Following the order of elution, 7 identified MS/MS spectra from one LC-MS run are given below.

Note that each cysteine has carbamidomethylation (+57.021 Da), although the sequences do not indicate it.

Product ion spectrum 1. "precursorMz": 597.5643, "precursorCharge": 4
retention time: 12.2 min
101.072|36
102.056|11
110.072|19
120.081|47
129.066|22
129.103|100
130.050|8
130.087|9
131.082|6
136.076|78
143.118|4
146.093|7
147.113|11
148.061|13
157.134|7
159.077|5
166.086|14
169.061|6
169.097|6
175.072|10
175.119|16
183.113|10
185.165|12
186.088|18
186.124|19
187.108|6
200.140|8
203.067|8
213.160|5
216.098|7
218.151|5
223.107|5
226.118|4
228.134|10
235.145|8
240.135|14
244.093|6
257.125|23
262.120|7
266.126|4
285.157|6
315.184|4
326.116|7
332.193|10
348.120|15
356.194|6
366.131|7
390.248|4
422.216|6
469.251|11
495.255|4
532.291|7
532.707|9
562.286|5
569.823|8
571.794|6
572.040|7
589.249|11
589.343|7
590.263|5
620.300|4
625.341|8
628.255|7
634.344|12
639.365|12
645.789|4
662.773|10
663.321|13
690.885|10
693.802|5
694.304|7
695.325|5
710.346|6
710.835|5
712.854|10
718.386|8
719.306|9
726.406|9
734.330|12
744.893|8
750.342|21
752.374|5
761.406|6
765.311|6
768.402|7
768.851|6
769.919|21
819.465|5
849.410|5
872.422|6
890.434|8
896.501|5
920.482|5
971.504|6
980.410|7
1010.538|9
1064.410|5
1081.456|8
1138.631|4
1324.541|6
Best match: GKFNTSDVSAIEKNKEGLHNAK (prob. 99%)
Calculated monoisotopic mass: 2386.2241 Da; Intensity explained: 38%; Bonds covered: 16 of 21
Peak annotations: y1-H2O at 129.10; imm(F) at 120.08; b7 at 750.34; y14²⁺ at 769.92; b2 at 186.12; imm(H) at 110.07; y11²⁺ at 634.34; y6 at 639.37; y1 at 147.11; imm(E) at 102.06; y4 at 469.25; y12²⁺ at 690.89; y3 at 332.19; y13²⁺ at 726.41; y9 at 1010.54; y1-NH3 at 130.09; y10²⁺ at 569.82; y2-H2O at 200.14; y11-H2O²⁺ at 625.34; y7 at 768.40; GLHN internal at 422.22; b2-NH3 at 169.10; y14-NH3²⁺ at 761.41; y8 at 896.50; y2 at 218.15; b8 at 849.41; y17²⁺ at 920.48; b3-H2O at 315.18; y10 at 1138.63

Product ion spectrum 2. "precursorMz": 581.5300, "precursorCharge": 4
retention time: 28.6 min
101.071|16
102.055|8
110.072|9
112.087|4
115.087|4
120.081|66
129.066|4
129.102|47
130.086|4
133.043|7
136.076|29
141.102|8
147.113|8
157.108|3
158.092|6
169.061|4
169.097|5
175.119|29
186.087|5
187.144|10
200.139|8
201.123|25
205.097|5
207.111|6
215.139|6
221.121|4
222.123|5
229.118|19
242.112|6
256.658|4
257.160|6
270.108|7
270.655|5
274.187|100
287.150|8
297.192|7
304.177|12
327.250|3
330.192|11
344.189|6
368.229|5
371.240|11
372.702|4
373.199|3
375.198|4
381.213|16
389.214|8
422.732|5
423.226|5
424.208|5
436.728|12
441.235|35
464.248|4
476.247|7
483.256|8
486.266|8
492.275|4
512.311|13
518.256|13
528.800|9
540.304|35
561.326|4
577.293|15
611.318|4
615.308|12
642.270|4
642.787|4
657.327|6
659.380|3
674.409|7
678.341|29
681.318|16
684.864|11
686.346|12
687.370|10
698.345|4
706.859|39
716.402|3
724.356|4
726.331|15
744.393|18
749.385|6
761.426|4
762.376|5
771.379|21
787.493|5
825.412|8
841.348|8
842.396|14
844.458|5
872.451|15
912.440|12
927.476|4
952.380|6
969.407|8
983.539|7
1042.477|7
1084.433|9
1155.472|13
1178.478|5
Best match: FRHVFGQPAKADQCYEDVR (prob. 99%)
Calculated monoisotopic mass: 2322.0964 Da; Intensity explained: 56%; Bonds covered: 15 of 18
Peak annotations: y2 at 274.19; imm(F) at 120.08; b4 at 540.30; b3 at 441.24; y1 at 175.12; imm(Y) at 136.08; b6 at 744.39; imm(Q) at 101.07; y5 at 681.32; y12²⁺ at 726.33; b7 at 872.45; a4 at 512.31; y9 at 1155.47; y4 at 518.26; b2 at 304.18; b7²⁺ at 436.73; b5 at 687.37; imm(H) at 110.07; y8 at 1084.43; y7 at 969.41; y6 at 841.35; y3 at 389.21; AK internal at 200.14; PA-CO internal at 141.10; PAKAD internal at 483.26; b2-NH3 at 287.15; imm(E) at 102.06; PAK internal at 297.19; imm(C(cam)) at 133.04; b8-H2O²⁺ at 476.25; b5²⁺ at 344.19; y2-NH3 at 257.16; y7-NH3 at 952.38; y1-NH3 at 158.09; a7 at 844.46; b4²⁺ at 270.66; GQ internal at 186.09; PA internal at 169.10; FG internal at 205.10; b3-H2O at 423.23; PAKA internal at 368.23; b3-NH3 at 424.21; b3²⁺ at 221.12; b6²⁺ at 372.70; imm(R-NH3) at 112.09; a5 at 659.38; y1-H2O at 157.11; a6 at 716.40

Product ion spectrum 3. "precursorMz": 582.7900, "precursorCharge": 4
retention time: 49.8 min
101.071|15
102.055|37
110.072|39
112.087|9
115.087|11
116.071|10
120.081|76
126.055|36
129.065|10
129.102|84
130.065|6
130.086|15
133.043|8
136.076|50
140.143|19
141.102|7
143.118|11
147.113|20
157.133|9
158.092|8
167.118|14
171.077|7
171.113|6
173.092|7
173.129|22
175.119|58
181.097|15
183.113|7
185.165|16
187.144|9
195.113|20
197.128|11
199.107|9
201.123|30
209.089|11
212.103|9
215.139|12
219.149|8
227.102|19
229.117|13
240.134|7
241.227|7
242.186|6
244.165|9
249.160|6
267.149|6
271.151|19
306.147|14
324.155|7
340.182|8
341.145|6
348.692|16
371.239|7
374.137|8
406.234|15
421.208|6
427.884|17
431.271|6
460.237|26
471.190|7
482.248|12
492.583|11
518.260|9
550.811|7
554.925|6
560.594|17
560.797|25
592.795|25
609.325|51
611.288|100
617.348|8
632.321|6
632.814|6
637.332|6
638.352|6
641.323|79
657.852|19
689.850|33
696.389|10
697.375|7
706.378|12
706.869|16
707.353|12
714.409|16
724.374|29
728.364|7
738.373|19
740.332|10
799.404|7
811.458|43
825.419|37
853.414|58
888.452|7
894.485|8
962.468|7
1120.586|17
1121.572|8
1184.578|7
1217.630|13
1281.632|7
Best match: GGRPNEIEPPPPEM(ox)PPWQKR (prob. 90%)
Calculated monoisotopic mass: 2327.1481 Da; Intensity explained: 51%; Bonds covered: 13 of 19
Peak annotations: b6 at 611.29; y10²⁺ at 641.32; b8 at 853.41; y1 at 175.12; y10-CH4SO²⁺ at 609.33; y6 at 811.46; imm(E) at 102.06; a8 at 825.42; y11²⁺ at 689.85; b7 at 724.37; y11³⁺ at 460.24; y9-CH4SO²⁺ at 560.80; y9²⁺ at 592.80; b3 at 271.15; y12²⁺ at 738.37; y11-CH4SO²⁺ at 657.85; y10³⁺ at 427.88; y9-CH4SO at 1120.59; y5 at 714.41; y6²⁺ at 406.23; imm(Q) at 101.07; b6²⁺ at 306.15; b5 at 482.25; y12-CH4SO²⁺ at 706.38; b7-NH3 at 707.35; y12³⁺ at 492.58; PPPPE internal at 518.26; imm(R-NH3) at 112.09; PEM(ox) internal at 374.14; y1-NH3 at 158.09; y4 at 617.35; y5-NH3 at 697.38; y9 at 1184.58; y10 at 1281.63; PPEM(ox) internal at 471.19; EPP internal at 324.16; PNE internal at 341.15; y10-H2O²⁺ at 632.32; y3 at 431.27; y10-NH3²⁺ at 632.81; EPPP internal at 421.21

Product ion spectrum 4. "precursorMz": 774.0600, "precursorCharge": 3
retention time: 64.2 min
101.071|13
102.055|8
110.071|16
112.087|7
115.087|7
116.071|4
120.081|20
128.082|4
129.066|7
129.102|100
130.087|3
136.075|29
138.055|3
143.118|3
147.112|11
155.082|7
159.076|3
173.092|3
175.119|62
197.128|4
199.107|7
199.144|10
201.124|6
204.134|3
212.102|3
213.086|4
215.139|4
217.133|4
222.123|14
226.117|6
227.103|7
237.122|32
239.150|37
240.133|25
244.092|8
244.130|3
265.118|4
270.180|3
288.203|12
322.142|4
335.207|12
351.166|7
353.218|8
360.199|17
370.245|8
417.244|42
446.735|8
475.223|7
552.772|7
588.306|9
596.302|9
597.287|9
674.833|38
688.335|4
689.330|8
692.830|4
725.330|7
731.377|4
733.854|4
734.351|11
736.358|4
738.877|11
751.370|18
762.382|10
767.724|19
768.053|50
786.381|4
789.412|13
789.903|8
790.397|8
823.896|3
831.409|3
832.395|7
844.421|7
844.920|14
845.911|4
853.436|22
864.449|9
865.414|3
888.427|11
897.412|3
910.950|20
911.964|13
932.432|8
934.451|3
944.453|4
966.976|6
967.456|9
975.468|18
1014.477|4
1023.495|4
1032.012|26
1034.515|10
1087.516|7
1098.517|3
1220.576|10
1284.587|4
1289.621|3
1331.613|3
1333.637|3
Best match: QKLEDQTKPFPDRFGDLER with an M+1 precursor (prob. 90%)
Calculated monoisotopic mass: 2318.1655 Da; Intensity explained: 47%; Bonds covered: 12 of 18
Peak annotations: y1 at 175.12; parent-NH3³⁺ at 768.05; y3 at 417.24; y11²⁺ at 674.83; b2-H2O at 239.15; y17²⁺ at 1032.01; b2-NH3 at 240.13; y14²⁺ at 853.44; y15²⁺ at 910.95; b2-H2O²⁺ at 120.08; parent-H2O³⁺ at 767.72; y16²⁺ at 975.47; y14-NH3²⁺ at 844.92; y13²⁺ at 789.41; a1 at 101.07; y12²⁺ at 738.88; b5-H2O at 596.30; b5-NH3 at 597.29; imm(E) at 102.06; b3 at 370.25; y7²⁺ at 446.74; DQ internal at 244.09; b3-NH3 at 353.22; y14-H2O²⁺ at 844.42; y9-NH3 at 1087.52; y9²⁺ at 552.77; imm(R-NH3) at 112.09; y6 at 736.36; y17-NH3²⁺ at 1023.50; PD internal at 213.09

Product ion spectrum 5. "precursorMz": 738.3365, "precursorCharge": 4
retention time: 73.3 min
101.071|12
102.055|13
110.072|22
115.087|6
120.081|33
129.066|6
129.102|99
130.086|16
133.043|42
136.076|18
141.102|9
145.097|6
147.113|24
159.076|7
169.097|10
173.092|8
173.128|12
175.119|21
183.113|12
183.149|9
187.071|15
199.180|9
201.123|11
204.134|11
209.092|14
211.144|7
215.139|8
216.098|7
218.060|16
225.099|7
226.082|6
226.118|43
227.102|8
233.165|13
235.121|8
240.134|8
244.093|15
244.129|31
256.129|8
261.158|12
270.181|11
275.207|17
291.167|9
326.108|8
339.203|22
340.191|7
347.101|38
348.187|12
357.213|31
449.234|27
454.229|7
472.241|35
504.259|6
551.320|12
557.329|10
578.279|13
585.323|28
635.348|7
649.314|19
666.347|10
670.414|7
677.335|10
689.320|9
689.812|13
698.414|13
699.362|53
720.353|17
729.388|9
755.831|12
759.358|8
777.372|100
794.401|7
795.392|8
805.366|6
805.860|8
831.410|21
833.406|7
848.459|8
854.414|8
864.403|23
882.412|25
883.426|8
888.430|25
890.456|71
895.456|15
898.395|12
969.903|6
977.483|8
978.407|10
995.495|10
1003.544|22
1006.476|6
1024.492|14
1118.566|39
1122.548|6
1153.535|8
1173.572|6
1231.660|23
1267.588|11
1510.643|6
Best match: LPHSVTCSLCGEVDQNEETQDFEKK (prob. 99%)
Calculated monoisotopic mass: 2949.3121 Da; Intensity explained: 43%; Bonds covered: 17 of 24
Peak annotations: b7-H2O at 777.37; y1-H2O at 129.10; imm(C(cam)) at 133.04; CGE internal at 347.10; imm(F) at 120.08; b8 at 882.41; y1 at 147.11; b8-H2O at 864.40; imm(H) at 110.07; y5-NH3 at 649.31; y2 at 275.21; y1-NH3 at 130.09; y7 at 895.46; y8 at 1024.49; y11-NH3²⁺ at 689.81; b10²⁺ at 578.28; imm(E) at 102.06; y15²⁺ at 898.40; y12²⁺ at 755.83; imm(Q) at 101.07; y4 at 551.32; y10 at 1267.59; y5 at 666.35; y16²⁺ at 978.41; b9 at 995.50; y11-H2O²⁺ at 689.32; a2 at 183.15; b7 at 795.39; y9 at 1153.54; a8 at 854.41; b9-H2O at 977.48; y6 at 794.40; b6 at 635.35; b2 at 211.14; y12 at 1510.64; y16-NH3²⁺ at 969.90; y8-H2O at 1006.48; y13²⁺ at 805.37

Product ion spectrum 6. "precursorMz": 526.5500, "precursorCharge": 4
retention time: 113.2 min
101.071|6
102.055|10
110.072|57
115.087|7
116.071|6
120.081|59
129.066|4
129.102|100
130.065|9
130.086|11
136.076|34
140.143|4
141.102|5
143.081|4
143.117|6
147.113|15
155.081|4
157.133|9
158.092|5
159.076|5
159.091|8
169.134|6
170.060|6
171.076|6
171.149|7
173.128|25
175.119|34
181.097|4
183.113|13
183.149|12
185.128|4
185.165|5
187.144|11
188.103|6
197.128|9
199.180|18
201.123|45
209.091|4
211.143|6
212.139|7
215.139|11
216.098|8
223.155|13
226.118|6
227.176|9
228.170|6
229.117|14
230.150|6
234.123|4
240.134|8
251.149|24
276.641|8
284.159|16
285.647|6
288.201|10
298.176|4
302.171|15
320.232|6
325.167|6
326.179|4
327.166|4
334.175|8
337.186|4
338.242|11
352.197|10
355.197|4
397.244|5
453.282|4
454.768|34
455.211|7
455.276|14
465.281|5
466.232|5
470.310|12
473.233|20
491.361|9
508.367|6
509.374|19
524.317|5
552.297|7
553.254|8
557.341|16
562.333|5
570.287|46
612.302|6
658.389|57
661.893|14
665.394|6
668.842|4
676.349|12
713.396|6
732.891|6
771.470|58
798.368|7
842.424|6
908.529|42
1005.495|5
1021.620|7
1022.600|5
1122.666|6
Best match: NTKEPPLSLTIHLTSPVVR with an M+1 precursor (prob. 90%)
Calculated monoisotopic mass: 2101.1895 Da; Intensity explained: 42%; Bonds covered: 13 of 18
Peak annotations: y7 at 771.47; imm(H) at 110.07; y6 at 658.39; b5 at 570.29; y8 at 908.53; y1 at 175.12; y8²⁺ at 454.77; b4 at 473.23; SPV internal at 284.16; y5 at 557.34; SLT internal at 302.17; y12²⁺ at 661.89; y4 at 470.31; TIH internal at 352.20; imm(E) at 102.06; b5-H2O²⁺ at 276.64; b2 at 216.10; b6²⁺ at 334.18; b5-NH3 at 553.25; y9 at 1021.62; b5²⁺ at 285.65; a2 at 188.10; y10 at 1122.67; b6-H2O²⁺ at 325.17; LTIH internal at 465.28; y1-NH3 at 158.09; PLS internal at 298.18; b3-H2O at 326.18; y4-NH3 at 453.28; KEP internal at 355.20; b3-NH3 at 327.17; KEP-H2O internal at 337.19

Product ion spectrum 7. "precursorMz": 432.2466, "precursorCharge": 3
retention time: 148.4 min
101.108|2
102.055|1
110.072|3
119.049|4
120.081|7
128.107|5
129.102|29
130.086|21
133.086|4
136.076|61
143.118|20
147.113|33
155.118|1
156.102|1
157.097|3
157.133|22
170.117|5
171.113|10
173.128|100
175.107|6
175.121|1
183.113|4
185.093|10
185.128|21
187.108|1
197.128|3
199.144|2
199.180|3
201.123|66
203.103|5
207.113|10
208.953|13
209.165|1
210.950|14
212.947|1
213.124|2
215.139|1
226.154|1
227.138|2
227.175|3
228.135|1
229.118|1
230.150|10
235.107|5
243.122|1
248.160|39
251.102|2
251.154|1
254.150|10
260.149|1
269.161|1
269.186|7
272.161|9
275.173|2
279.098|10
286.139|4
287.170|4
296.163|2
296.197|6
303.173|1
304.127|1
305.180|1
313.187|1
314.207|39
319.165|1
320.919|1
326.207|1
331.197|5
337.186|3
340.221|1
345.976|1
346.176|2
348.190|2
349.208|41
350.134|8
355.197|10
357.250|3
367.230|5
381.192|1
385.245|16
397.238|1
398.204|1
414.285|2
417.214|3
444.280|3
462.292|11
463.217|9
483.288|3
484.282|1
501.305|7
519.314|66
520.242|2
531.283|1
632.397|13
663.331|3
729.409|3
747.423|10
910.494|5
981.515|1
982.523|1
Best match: SLLAYDLGLTTK (prob. 99%)
Calculated monoisotopic mass: 1293.7180 Da; Intensity explained: 85%; Bonds covered: 10 of 11
Peak annotations: a2 at 173.13; b2 at 201.12; y5 at 519.31; imm(Y) at 136.08; y3 at 349.21; b3 at 314.21; y2 at 248.16; y1 at 147.11; y1-H2O at 129.10; LA-CO internal at 157.13; y1-NH3 at 130.09; LA internal at 185.13; LG-CO internal at 143.12; b4 at 385.25; y6 at 632.40; y4 at 462.29; GLT-H2O internal at 254.15; YD internal at 279.10; y7 at 747.42; LG internal at 171.11; TT-H2O internal at 185.09; y2-H2O at 230.15; AY-CO internal at 207.11; LAYD internal at 463.22; GLT internal at 272.16; AYD internal at 350.13; y5-H2O at 501.31; y3²⁺ at 175.11; b3-H2O at 296.20; AY internal at 235.11; y3-H2O at 331.20; y8 at 910.49; b4-H2O at 367.23; TT internal at 203.10; DLG internal at 286.14; b2-H2O at 183.11; y7-H2O at 729.41; y4-H2O at 444.28; a4 at 357.25; LL internal at 227.18; LT-H2O internal at 197.13; b6 at 663.33; LL-CO internal at 199.18; YD-CO internal at 251.10; LAY internal at 348.19; imm(K) at 101.11; y5-H2O²⁺ at 251.15; LT internal at 215.14; y9 M+1 at 982.52; y9 at 981.52; DL internal at 229.12

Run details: The analysed material came from Homo sapiens. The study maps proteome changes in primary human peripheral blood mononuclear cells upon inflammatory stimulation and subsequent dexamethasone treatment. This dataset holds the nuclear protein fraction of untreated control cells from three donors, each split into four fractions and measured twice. Experimental condition: material: peripheral blood mononuclear cells; treatment: untreated control; extract: nuclear proteins; method: Q Exactive LC-MS/MS. The digest was prepared with trypsin. Fragmentation type: HCD.